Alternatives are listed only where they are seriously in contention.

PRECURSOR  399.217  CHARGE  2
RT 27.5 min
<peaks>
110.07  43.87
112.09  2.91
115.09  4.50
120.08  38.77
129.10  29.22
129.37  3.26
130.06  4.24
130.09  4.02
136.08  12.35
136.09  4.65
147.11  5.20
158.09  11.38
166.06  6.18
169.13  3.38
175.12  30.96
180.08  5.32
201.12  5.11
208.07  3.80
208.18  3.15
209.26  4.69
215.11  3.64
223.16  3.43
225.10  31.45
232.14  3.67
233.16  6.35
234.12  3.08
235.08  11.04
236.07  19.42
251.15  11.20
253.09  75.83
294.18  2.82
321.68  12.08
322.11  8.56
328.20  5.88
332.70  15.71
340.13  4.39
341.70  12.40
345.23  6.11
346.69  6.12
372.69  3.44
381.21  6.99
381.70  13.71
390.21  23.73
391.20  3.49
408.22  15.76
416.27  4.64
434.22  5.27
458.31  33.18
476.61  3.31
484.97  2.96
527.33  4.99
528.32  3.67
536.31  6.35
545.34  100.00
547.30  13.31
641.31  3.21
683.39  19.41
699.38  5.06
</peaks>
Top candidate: DHSLLGR, 99%
Molecular formula: C33H56N12O11
Monoisotopic mass: 796.4192 Da
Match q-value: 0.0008
Residues the ladder does not order: none
Peaks accounted for:
- 110.07: imm H
- 112.09: imm R-NH3
- 158.09: y1-NH3
- 175.12: y1
- 201.12: internal-SL
- 215.11: y2-NH3
- 225.10: a2
- 232.14: y2
- 235.08: b2-H2O
- 253.09: b2
- 322.11: b3-H2O
- 328.20: y3-NH3
- 332.70: y6-H2O²⁺
- 340.13: b3
- 341.70: y6²⁺
- 345.23: y3
- 390.21: prec-H2O²⁺
- 458.31: y4
- 527.33: y5-H2O
- 528.32: y5-NH3
- 545.34: y5

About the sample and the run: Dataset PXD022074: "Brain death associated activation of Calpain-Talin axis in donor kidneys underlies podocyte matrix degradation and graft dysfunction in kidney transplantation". The sample analysed here came from Homo sapiens. Recorded for this sample: run type: fraction series; material: kidney cortex biopsy, pooled; fraction: gel slice 08. Digestion was done with trypsin. MS used: Q Exactive HF.